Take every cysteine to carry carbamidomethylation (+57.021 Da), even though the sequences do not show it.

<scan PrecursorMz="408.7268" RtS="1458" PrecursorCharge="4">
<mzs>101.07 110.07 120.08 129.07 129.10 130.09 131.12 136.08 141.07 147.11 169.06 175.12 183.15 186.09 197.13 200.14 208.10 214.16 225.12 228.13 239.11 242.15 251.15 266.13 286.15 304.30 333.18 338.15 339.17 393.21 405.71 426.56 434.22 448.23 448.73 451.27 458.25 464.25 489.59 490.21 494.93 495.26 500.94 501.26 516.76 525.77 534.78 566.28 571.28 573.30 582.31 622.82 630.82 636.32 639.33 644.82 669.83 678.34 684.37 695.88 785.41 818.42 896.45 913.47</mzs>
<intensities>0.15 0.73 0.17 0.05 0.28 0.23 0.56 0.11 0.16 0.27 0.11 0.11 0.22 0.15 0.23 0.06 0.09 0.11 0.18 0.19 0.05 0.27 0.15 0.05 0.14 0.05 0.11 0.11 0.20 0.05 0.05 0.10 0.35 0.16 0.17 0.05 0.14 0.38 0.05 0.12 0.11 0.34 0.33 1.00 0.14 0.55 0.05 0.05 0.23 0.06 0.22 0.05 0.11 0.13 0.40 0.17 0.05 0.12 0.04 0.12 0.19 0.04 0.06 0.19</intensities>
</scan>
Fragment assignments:
147.11  y1
333.18  y3
434.22  y4
571.28  y5
286.15  y5^2
684.37  y6
785.41  y7
393.21  y7^2
913.47  y8
525.77  y9^2
582.31  y10^2
639.33  y11^2
426.56  y11^3
695.88  y12^2
464.25  y12^3
242.15  b2
129.10  y1-H2O
130.09  y1-NH3
896.45  y8-NH3
448.23  y8-H2O^2
448.73  y8-NH3^2
516.76  y9-H2O^2
573.30  y10-H2O^2
630.82  y11-NH3^2
225.12  b2-NH3
451.27  b4-H2O
214.16  a2
200.14  int. LN-CO
228.13  int. LN
239.11  int. HT
251.15  int. LH
266.13  int. HQ
101.07  Imm-Q
110.07  Imm-H
Suggested sequence: LQLNLHQTLHTGEK
How sure: 0.99
Competing matches: none in contention
Modified residues: none
Precursor error: -0.6 ppm
Share of listed intensity explained: 56%
Cleavages seen: 11 of 13
Source protein: Zinc finger protein 461 (ZNF461, Q8TAF7)
Species: Homo sapiens
Precursor neutral mass: 1630.878 Da
Residues whose order the peaks leave open: L1-Q2, G12-E13

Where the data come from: The sample is from Homo sapiens. Conditions of this sample: strain: U2OS; material: cells; method: Q Exactive HF; fraction: F5. The sample was digested using trypsin. Dissociation method: HCD.